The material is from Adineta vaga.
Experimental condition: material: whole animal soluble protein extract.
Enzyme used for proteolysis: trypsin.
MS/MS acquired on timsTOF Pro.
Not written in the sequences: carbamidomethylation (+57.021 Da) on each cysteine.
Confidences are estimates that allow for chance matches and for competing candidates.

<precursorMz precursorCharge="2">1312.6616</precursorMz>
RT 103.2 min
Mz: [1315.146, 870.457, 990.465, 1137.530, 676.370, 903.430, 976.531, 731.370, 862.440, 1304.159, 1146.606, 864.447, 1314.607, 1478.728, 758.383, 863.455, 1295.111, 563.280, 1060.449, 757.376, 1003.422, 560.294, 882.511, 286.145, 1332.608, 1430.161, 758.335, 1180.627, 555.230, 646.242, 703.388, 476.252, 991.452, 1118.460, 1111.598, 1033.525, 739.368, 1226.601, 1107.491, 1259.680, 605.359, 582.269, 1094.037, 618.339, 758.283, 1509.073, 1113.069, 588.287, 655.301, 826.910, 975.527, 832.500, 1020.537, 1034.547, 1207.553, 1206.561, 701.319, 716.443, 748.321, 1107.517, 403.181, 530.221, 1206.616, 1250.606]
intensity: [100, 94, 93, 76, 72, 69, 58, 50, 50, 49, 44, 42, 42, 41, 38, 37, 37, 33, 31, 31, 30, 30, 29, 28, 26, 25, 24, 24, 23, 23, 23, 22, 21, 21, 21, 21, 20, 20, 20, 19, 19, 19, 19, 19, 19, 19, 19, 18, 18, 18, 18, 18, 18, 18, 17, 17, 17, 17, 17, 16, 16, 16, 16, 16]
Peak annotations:
y6: 731.370
y8: 903.430
y9: 990.465
y10: 1137.530
y11: 1250.606
y13: 1478.728
b8: 757.376
b9: 870.457
b10: 1033.525
b11: 1146.606
b12: 1259.680
b8-H2O: 739.368
prec-NH3 2+: 1304.159
Best match: DIVDSGGLLYLLDIFSN(+0.98)GQNSNLR (45%); DIVDSGGLLYLLDIFSNGQN(+0.98)SNLR (20%); DIVDSGGLLYLLDIFSNGQ(+0.98)NSNLR (10%); DIVDSGGLLYLLDIFSNGQNSN(+0.98)LR (5%)
The site of the modification is ambiguous.
Precursor neutral mass: 2623.309 Da